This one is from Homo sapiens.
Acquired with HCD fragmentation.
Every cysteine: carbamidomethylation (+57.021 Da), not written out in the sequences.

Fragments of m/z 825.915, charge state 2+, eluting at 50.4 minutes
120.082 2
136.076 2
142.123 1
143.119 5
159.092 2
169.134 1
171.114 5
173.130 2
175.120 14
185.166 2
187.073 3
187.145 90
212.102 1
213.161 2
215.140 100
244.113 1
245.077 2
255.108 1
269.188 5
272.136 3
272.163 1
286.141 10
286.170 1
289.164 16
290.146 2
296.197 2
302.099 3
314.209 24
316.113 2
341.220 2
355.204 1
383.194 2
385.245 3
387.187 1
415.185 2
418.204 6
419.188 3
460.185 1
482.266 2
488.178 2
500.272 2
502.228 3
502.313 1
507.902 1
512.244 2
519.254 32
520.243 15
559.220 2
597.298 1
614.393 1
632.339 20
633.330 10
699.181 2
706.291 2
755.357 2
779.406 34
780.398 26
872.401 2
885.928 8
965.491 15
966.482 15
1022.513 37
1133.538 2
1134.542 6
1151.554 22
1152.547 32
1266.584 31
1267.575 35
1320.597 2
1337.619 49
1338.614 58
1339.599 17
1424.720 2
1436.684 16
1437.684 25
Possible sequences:
- TLVADEGWFITENR (confident)
Mods: none
Chemical formula: C74H111N19O24
Bond coverage: 12 of 13
Source protein: Glycerophosphocholine cholinephosphodiesterase ENPP6 (ENPP6, Q6UWR7)
Location: 320-333
Protein's organism: Homo sapiens
Residues whose order the peaks leave open: T1-L2
Explained peaks:
215.140	b2
187.145	a2
1338.614	y11 isotope
1337.619	y11
1022.513	y8
779.406	y6
519.254	y4
1266.584	y10
1437.684	y12 isotope
314.209	b3
1151.554	y9
632.339	y5
1436.684	y12
289.164	y2
965.491	y7
175.120	y1
286.141	int VAD
1134.542	y9-NH3
418.204	y3
171.114	int VA
143.119	int VA-CO
502.228	y4-NH3
385.245	b4
302.099	int DEG
272.136	y2-NH3
187.073	int AD
482.266	b5-H2O
213.161	int LV
415.185	int VADE
316.113	int ADE
500.272	b5
1133.538	y9-H2O
1320.597	y11-NH3
120.082	immonium F
159.092	immonium W
185.166	int LV-CO
296.197	b3-H2O
488.178	int DEGW
245.077	int DE